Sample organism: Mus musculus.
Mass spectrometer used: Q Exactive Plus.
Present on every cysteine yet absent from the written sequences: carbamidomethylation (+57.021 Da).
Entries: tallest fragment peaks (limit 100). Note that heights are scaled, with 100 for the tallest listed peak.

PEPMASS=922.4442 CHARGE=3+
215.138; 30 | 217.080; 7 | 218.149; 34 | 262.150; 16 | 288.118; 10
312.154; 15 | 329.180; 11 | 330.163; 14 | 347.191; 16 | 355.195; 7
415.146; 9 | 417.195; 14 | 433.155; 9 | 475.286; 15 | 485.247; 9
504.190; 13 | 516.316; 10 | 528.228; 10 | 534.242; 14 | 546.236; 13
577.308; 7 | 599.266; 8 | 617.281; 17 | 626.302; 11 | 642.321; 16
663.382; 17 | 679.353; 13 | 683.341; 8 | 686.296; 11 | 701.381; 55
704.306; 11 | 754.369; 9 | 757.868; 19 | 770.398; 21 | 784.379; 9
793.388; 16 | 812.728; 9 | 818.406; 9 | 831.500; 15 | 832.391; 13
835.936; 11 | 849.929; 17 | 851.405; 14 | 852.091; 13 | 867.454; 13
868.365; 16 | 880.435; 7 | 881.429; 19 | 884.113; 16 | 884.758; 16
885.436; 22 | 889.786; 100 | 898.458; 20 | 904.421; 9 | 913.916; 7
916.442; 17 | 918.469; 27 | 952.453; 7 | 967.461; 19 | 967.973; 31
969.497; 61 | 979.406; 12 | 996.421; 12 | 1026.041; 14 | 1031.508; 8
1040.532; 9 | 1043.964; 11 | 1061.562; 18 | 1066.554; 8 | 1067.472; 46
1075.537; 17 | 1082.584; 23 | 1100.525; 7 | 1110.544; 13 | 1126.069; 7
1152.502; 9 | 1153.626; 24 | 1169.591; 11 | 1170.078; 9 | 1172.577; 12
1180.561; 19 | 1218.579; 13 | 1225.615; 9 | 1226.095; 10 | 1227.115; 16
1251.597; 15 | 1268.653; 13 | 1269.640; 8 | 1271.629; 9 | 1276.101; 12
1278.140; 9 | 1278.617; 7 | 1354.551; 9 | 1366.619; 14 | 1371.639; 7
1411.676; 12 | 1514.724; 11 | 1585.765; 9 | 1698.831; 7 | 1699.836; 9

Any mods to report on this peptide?
Yes. What should be reported: phosphorylation on S19.

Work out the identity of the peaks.
218.149 y2, 347.191 y3, 475.286 y4, 701.381 y6, 868.365 y7, 996.421 y8, 1067.472 y9, 534.242 y9^2, 1180.561 y10, 1251.597 y11, 626.302 y11^2, 1366.619 y12, 967.461 y17^2, 1031.508 y18^2, 1110.544 y20^2, 1218.579 y22^2, 812.728 y22^3, 1276.101 y23^2, 884.758 y24^3, 215.138 b2, 330.163 b3, 417.195 b4, 546.236 b5, 617.281 b6, 704.306 b7, 832.391 b8, 1172.577 b11, 1271.629 b12, 1514.724 b14, 757.868 b14^2, 1585.765 b15, 793.388 b15^2, 1698.831 b16, 849.929 b16^2, 885.436 b17^2, 329.180 y3-H2O, 770.398 y7-H3PO4, 898.458 y8-H3PO4, 979.406 y8-NH3, 969.497 y9-H3PO4, 485.247 y9-H3PO4^2, 1082.584 y10-H3PO4, 1153.626 y11-H3PO4, 577.308 y11-H3PO4^2, 1268.653 y12-H3PO4, 918.469 y17-H3PO4^2, 1026.041 y19-H3PO4^2, 1061.562 y20-H3PO4^2, 1126.069 y21-H3PO4^2, 1169.591 y22-H3PO4^2, 1227.115 y23-H3PO4^2, 312.154 b3-H2O, 528.228 b5-H2O, 599.266 b6-H2O, 686.296 b7-H2O, 1040.532 b10-NH3, 784.379 b15-H2O^2, 1225.615 b23-H3PO4^2, 889.786 parent-H3PO4^3, 916.442 parent-H2O^3, 217.080 int(TD), 288.118 int(SEA), 355.195 int(PEK), 433.155 int(TDSE), 683.341 int(PKDVQD), 967.973 y17^2 13C, 1170.078 y22-H3PO4^2 13C, 1269.640 y12-H3PO4 13C, 1699.836 b16 13C

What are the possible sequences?
ITDSEASKPKDVQDAIAQS(ph)PEKEAK
Estimated confidence: 0.99